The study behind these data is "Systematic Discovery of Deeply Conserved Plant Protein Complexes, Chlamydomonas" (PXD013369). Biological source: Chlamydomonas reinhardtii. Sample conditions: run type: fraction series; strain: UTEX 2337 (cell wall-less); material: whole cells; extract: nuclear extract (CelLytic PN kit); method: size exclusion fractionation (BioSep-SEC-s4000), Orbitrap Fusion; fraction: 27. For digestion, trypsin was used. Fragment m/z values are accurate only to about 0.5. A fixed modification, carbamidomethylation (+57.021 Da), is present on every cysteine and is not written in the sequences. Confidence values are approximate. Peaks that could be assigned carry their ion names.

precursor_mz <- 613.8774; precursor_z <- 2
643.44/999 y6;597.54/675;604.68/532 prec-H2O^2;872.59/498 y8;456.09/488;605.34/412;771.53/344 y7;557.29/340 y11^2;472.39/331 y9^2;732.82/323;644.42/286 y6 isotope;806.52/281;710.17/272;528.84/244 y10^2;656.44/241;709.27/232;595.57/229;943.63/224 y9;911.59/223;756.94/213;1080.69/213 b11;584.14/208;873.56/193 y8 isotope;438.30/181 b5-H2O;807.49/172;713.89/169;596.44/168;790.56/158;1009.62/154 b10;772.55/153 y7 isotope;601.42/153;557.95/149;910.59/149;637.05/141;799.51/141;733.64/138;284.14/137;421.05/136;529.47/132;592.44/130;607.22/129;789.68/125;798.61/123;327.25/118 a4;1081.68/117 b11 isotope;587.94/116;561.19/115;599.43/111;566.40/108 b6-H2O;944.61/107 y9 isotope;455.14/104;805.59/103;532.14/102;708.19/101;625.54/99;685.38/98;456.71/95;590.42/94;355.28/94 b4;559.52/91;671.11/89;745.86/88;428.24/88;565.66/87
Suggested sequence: LGLATKPSQLAK (prob. 0.99)
Formula: C55H99N15O16
Matched intensity: 40%
Source protein: PUA domain-containing protein (CHLRE_17g705850v5, A0A2K3CPA9)
Protein positions: 82-93
Species: Chlamydomonas reinhardtii